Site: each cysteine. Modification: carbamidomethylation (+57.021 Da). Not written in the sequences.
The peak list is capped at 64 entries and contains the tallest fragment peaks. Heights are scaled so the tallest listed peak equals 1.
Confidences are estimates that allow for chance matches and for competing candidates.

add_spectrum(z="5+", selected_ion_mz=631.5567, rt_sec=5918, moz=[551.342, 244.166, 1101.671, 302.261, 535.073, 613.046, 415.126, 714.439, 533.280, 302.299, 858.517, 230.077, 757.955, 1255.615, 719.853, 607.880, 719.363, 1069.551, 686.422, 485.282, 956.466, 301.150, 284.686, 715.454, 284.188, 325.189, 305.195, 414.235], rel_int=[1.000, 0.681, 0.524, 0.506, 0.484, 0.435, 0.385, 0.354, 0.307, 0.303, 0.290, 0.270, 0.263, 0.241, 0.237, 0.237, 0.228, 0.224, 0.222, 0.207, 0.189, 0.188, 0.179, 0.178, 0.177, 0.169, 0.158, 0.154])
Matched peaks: 244.166 [y_2]; 1101.671 [y_10]; 551.342 [y_10²⁺]; 607.880 [y_11²⁺]; 714.439 [y_14²⁺]; 757.955 [y_15²⁺]; 230.077 [b_2]; 956.466 [b_8]; 1069.551 [b_9]; 1255.615 [b_11]; 719.363 [b_13-H2O²⁺]; 719.853 [b_13-NH3²⁺]; 301.150 [int SGGV]; 325.189 [int LPN]; 533.280 [int PNIHA]
Peptide call: NDEELNKLLGEVTIASGGVLPNIHAVLLPK, probability 0.90
Formula: C141H237N37O44
Monoisotopic mass: 3152.7445 Da
Backbone bonds with an ion: 9 of 29
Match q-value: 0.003
Order not shown by the fragments: N1-D2, E3-L8, G10-E11, V12-A15, G17-V19, P21-L28, P29-K30

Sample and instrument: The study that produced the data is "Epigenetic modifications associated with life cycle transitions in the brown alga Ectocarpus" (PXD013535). Sample origin: Ectocarpus siliculosus. Recorded for this sample: strain: Ec32; material: histones from isolated nuclei; extract: acid-extracted histones, SDS-PAGE gel band, protease digest. Protein digestion was performed with trypsin. Acquisition: HCD on Q Exactive HF-X.